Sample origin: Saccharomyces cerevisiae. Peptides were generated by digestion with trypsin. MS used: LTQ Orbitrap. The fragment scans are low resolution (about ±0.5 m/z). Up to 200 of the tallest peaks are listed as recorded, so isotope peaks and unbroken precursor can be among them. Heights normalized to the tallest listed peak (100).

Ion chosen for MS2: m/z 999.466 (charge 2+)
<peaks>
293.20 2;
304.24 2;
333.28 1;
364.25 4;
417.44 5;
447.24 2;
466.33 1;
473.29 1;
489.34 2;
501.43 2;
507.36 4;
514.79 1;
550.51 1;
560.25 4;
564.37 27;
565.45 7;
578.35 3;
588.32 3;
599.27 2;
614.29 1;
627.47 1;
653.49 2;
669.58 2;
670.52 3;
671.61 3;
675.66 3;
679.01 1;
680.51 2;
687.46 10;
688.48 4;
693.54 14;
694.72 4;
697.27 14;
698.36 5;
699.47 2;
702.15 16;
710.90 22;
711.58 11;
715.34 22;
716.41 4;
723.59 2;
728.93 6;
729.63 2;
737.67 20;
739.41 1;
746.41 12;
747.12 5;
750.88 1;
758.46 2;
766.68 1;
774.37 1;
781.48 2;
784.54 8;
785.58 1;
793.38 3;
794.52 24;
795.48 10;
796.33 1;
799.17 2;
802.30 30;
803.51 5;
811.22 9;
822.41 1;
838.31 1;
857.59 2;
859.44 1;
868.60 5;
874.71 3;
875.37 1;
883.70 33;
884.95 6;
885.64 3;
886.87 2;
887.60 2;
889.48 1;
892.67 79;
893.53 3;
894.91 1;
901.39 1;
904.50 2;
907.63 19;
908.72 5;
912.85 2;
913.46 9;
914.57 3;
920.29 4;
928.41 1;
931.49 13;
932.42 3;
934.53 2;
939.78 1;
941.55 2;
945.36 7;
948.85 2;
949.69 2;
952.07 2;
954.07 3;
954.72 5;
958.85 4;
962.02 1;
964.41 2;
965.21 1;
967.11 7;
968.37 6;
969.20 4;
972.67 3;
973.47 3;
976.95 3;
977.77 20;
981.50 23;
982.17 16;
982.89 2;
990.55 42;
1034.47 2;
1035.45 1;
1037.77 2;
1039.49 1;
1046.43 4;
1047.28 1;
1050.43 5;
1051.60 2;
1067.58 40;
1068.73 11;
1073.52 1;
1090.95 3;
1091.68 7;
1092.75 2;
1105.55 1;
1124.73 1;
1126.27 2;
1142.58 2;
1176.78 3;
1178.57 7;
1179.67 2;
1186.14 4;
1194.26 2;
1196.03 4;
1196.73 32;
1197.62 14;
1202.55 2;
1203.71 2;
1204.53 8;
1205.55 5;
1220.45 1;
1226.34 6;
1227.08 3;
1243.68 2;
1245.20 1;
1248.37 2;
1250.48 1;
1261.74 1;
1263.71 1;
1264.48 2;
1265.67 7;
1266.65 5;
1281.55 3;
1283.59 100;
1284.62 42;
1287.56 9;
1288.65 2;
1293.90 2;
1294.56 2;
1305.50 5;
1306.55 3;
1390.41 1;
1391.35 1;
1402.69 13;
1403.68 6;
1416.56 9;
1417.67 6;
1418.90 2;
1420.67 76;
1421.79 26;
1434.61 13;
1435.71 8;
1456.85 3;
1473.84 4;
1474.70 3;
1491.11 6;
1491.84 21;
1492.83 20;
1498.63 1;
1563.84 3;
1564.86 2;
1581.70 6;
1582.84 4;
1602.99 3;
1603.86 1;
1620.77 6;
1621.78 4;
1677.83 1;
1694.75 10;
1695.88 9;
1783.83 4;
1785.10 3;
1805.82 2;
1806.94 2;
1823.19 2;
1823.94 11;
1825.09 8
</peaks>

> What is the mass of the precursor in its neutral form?
1996.917 Da, which is the difference m/z − 1.00728 multiplied by 2.

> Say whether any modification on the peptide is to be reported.
Yes. To be listed: carbamidomethylation on C9.

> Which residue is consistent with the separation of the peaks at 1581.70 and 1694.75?
Gap of 113.05 observed, consistent with residue mass 113.08 for leucine or isoleucine (L/I).

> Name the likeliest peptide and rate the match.
TIYEAHSEC(+57.02)LTEFIER (confidence 0.99)

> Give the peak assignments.
y2 304.24, y3 417.44, y4 564.37, y5 693.54, y6 794.52, y7 907.63, y8 1067.58, y9 1196.73, y10 1283.59, y11 1420.67, y11^2+ 710.90, y12 1491.84, y12^2+ 746.41, y13 1620.77, y13^2+ 811.22, y14 1783.83, y14^2+ 892.67, b4 507.36, b5 578.35, b6 715.34, b7 802.30, b8 931.49, b9 1091.68, b10 1204.53, b11 1305.50, b12 1434.61, b13 1581.70, b14 1694.75, b15 1823.94, y9-H2O 1178.57, y10-H2O 1265.67, y11-H2O 1402.69, y11-H2O^2+ 702.15, y12-H2O^2+ 737.67, y14-H2O^2+ 883.70, b5-H2O 560.25, b6-H2O 697.27, b7-H2O 784.54, b8-H2O 913.46, b11-H2O 1287.56, b12-H2O 1416.56, b13-H2O 1563.84, b15-H2O 1805.82, a6 687.46, precursor-H2O^2+ 990.55, y4 isotope 565.45, y5 isotope 694.72, b6-H2O isotope 698.36, b6 isotope 716.41, b7-H2O isotope 785.58, y6 isotope 795.48, y7 isotope 908.72, b8-H2O isotope 914.57, b8 isotope 932.42, y8 isotope 1068.73, b9 isotope 1092.75, y9 isotope 1197.62, b10 isotope 1205.55, y10 isotope 1284.62, b11-H2O isotope 1288.65, b11 isotope 1306.55, b12-H2O isotope 1417.67, y11 isotope 1421.79, b12 isotope 1435.71, y12 isotope 1492.83, b13-H2O isotope 1564.86, b13 isotope 1582.84, y13 isotope 1621.78, b14 isotope 1695.88, b15-H2O isotope 1806.94, b15 isotope 1825.09

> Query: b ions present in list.
b4, b5, b6, b7, b8, b9, b10, b11, b12, b13, b14 and b15.

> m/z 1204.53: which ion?
It is b10 at m/z 1204.53: the first 10 residues (TIYEAHSECL), charge 1+.

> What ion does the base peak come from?
Identity of m/z 1283.59: y10 - the last 10 residues (SECLTEFIER), charge 1+.